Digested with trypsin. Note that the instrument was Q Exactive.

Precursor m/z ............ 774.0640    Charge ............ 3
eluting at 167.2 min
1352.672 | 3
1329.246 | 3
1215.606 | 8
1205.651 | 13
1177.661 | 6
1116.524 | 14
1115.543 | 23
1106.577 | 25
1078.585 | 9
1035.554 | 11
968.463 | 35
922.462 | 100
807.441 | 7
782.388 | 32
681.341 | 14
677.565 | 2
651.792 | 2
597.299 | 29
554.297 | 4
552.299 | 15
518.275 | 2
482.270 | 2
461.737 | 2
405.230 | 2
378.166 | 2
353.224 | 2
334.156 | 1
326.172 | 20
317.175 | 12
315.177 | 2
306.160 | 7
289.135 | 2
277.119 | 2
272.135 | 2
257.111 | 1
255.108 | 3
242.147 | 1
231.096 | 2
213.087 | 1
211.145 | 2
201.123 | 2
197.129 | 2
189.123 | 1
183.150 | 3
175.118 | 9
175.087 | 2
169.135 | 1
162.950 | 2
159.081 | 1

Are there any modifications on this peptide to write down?
Nope.

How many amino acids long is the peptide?
Its length is 19 residues.

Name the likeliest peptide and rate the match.
DRPVEPLDLAVFWTEFVMR
Reliability: 99%
Competing matches: none found

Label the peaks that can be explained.
* 169.135 = int(PV-CO)
* 175.118 = y(1)
* 183.150 = int(PL-CO)
* 197.129 = int(PV)
* 211.145 = int(PL)
* 213.087 = int(TE-H2O)
* 231.096 = int(TE)
* 255.108 = b(2)-NH3
* 272.135 = b(2)
* 277.119 = int(EF)
* 289.135 = y(2)-NH3
* 306.160 = y(2)
* 326.172 = int(PVE)
* 334.156 = int(FW)
* 378.166 = int(TEF)
* 405.230 = y(3)
* 461.737 = b(8) 2+
* 482.270 = int(RPVE)
* 518.275 = b(9) 2+
* 552.299 = y(4)
* 597.299 = b(5)
* 681.341 = y(5)
* 782.388 = y(6)
* 807.441 = b(7)
* 922.462 = b(8)
* 968.463 = y(7)
* 1035.554 = b(9)
* 1078.585 = a(10)
* 1106.577 = b(10)
* 1115.543 = y(8)
* 1177.661 = a(11)
* 1205.651 = b(11)

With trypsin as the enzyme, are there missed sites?
None.

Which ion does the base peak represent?
That peak, m/z 922.462, is b(8): the first 8 residues (DRPVEPLD), charge 1+.

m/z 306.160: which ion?
m/z: 306.160 | Ion: y(2) | Description: the last 2 residues (MR), charge 1+

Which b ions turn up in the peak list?
b2, b5, b7, b8, b9, b10 and b11.